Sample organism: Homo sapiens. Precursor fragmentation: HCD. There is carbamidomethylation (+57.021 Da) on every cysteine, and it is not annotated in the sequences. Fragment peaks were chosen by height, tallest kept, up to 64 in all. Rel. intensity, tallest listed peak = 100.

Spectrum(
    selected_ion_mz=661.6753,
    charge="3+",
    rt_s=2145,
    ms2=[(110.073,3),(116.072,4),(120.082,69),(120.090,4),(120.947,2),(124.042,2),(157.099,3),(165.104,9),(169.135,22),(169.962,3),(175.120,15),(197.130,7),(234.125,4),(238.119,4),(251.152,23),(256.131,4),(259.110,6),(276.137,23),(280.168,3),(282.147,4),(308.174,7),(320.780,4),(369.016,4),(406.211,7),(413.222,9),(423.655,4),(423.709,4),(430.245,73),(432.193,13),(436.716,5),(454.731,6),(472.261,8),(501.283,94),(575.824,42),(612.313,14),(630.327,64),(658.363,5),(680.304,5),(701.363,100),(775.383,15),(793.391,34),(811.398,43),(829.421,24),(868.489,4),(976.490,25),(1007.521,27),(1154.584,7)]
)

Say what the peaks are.
175.120 y1 +R, 430.245 y4 +PSA, 501.283 y5 +A, 630.327 y6 +E, 701.363 y7 +A, 829.421 y8 +Q, 976.490 y9 +F, 251.152 b2 +IH, 308.174 b3 +G, 811.398 b8, 454.731 b9²⁺ +P, 1007.521 b10 +V, 1154.584 b11 +F, 413.222 y4-NH3, 612.313 y6-H2O, 406.211 y8-H2O²⁺, 793.391 b8-H2O, 169.135 internal PV-CO, 197.130 internal PV, 238.119 internal APS-H2O, 256.131 internal APS, 276.137 internal FQ, 472.261 internal PVFQ, 110.073 immonium H, 120.082 immonium F

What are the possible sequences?
IHGLSDTSPVFQAEAPSAR
Estimated confidence: near certain, 99%
Other contenders: none

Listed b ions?
b2, b3, b8, b9, b10 and b11.

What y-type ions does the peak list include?
y1, y4, y5, y6, y7, y8 and y9.